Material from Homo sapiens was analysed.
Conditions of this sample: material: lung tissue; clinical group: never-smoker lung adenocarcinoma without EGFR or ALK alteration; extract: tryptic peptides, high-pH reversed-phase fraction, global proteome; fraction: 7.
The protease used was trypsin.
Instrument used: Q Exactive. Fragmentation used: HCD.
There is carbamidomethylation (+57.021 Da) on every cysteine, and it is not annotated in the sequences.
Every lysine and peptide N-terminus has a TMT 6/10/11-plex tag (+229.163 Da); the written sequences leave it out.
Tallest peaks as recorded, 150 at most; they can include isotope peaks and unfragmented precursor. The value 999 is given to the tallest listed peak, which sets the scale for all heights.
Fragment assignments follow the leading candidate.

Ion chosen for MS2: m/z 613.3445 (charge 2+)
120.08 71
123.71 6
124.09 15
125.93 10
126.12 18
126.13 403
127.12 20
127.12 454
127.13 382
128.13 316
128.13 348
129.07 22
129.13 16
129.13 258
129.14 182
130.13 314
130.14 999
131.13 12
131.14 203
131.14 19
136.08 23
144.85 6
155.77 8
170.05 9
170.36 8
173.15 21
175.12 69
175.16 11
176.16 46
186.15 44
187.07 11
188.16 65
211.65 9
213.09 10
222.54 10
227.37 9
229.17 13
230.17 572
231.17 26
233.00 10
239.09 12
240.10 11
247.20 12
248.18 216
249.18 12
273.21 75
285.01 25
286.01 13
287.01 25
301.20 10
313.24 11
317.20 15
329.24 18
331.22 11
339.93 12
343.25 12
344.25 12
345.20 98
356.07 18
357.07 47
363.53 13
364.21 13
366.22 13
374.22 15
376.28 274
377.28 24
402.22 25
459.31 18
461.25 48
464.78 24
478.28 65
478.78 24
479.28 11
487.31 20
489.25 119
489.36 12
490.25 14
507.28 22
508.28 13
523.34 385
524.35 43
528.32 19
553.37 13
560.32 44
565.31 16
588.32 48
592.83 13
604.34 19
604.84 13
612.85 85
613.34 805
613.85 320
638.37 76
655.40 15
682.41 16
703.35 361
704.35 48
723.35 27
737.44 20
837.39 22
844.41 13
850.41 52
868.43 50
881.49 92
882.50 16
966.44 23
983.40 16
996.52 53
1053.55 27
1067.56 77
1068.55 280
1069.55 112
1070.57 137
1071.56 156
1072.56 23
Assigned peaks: y1 +K 376.28; y2 +F 523.34; y3 +D 638.37; y4 +V 737.44; y6 +GS 881.49; b1 +D 345.20; b2 +G 402.22; b3 +S 489.25; b4 +V 588.32; b5 +D 703.35; b6 +F 850.41; a1 317.20; a2 374.22; a3 461.25; a4 560.32; prec-H2O(2+) 604.34; prec(2+) 613.34; imm. F 120.08; tag ion 230.17; reporter ion 126.12; reporter ion 126.13; reporter ion 127.12; reporter ion 127.12; reporter ion 127.13; reporter ion 128.13; reporter ion 128.13; reporter ion 129.13; reporter ion 129.13; reporter ion 129.14; reporter ion 130.13; reporter ion 130.14; reporter ion 131.13; reporter ion 131.14; reporter ion 131.14; tag ion 13C 231.17; y1 13C 377.28; b3 13C 490.25; y2 13C 524.35; prec-H2O(2+) 13C 604.84; prec(2+) 13C 613.85; b5 13C 704.35; y6 13C 882.50
Suggested sequence: DGSVDFK
Confidence: almost certain
Formula: C49[13C]8H90N10[15N]2O17
Matched intensity: 76%
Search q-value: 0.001
Observed mass: 1224.674 Da
Residues whose order the peaks leave open: none